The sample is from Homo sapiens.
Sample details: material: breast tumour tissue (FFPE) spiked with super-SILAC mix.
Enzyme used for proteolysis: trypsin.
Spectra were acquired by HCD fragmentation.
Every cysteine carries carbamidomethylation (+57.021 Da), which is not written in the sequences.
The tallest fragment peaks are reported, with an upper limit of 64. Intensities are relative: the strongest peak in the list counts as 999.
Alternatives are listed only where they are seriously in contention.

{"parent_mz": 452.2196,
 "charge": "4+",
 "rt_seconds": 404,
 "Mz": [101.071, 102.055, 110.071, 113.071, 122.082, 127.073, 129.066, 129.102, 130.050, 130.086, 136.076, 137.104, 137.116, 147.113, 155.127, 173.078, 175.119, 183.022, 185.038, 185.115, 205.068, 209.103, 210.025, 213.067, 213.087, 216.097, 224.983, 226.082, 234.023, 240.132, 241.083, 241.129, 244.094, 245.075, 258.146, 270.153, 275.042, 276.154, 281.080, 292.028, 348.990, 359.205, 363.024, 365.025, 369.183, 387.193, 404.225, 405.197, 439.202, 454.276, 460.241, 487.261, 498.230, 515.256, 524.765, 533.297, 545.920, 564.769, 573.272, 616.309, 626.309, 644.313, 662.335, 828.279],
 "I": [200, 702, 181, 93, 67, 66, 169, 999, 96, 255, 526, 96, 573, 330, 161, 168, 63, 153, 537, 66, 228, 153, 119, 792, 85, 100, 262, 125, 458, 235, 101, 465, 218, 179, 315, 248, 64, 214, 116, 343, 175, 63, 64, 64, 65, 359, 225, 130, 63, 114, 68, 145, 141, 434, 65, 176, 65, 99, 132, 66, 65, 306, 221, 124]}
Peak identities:
147.113 y1 +K
276.154 y2 +E
405.197 y3 +E
533.297 y4 +K
662.335 y5 +E
460.241 y7^2+ +EK
524.765 y8^2+ +E
387.193 b3 +TRE
515.256 b4 +Q
129.102 y1-H2O
130.086 y1-NH3
258.146 y2-H2O
573.272 y9-NH3^2+
241.129 b2-NH3
369.183 b3-H2O
498.230 b4-NH3
359.205 a3
487.261 a4
101.071 imm Q
102.055 imm E
Proposed peptide: TREQENEEKEKEEK
Estimated confidence: 0.99
Molecular formula: C72H120N22O32; Precursor mass error: +3.0 ppm; Bonds covered: 9 of 13; Protein's organism: Homo sapiens; Precursor neutral mass: 1804.849 Da; Residues whose order the peaks leave open: T1-E3, E5-N6, E8-K9